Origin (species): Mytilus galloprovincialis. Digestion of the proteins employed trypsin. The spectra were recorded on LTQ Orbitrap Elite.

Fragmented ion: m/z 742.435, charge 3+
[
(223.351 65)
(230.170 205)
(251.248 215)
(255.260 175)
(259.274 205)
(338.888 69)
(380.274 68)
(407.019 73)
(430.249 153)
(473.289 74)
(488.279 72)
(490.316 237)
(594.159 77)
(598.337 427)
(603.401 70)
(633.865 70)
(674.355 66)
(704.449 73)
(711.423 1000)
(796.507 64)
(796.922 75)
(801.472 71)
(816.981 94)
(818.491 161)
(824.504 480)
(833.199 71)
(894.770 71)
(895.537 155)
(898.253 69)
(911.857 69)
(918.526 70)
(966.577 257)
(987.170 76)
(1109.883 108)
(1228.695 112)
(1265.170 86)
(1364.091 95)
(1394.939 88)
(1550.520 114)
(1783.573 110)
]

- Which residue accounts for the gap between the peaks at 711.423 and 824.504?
  The observed gap, 113.081, agrees with the residue mass of leucine or isoleucine (L/I), 113.084.

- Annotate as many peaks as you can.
  490.316 [y(2) +NK(tmt)], 603.401 [y(3) +L], 704.449 [y(4) +T], 818.491 [y(5) +N], 430.249 [b(2) +(tmt)-AE], 598.337 [b(4) +PA], 711.423 [b(5) +L], 824.504 [b(6) +L], 895.537 [b(7) +A], 966.577 [b(8) +A], 473.289 [y(2)-17], 801.472 [y(5)-17], 796.507 [a(6)], 230.170 [cleaved tag]

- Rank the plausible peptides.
  (tmt)-AEPALLAAQEALNTLNK(tmt)
Conf.: 99%
Not ruled out: none close